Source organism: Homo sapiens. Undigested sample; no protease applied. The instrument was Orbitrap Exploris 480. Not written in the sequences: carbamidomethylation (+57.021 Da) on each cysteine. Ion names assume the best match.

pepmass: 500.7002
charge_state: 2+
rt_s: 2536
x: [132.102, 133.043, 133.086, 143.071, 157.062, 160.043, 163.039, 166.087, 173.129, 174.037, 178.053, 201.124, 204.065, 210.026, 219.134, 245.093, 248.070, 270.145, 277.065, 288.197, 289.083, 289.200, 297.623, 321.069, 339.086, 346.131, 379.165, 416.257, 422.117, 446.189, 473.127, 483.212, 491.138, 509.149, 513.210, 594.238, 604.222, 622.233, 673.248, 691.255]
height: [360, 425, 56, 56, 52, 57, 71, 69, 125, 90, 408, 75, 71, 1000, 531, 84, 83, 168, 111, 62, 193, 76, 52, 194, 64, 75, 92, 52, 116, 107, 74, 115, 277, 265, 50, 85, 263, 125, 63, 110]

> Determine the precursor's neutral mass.
Result 999.386 Da; calc: (m/z − 1.00728) × 2.

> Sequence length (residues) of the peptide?
8 residues in total.

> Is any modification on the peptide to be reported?
None.

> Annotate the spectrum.
y1	132.102
y2	219.134
y3	379.165
b2	321.069
b3	422.117
b4	509.149
b5	622.233
y2-H2O	201.124
b4-H2O	491.138
b5-H2O	604.222
a1	133.043
a5	594.238
int CS	248.070

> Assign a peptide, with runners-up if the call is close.
CCTSICSL [firm]

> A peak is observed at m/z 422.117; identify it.
The signal at m/z 422.117 corresponds to b3, namely the first 3 residues (CCT), charge 1+.

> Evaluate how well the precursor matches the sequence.
Calculated m/z: 500.6985; error: +3.5 ppm.

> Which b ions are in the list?
b2, b3, b4 and b5.

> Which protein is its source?
Insulin (INS, P01308), residues 95 to 102.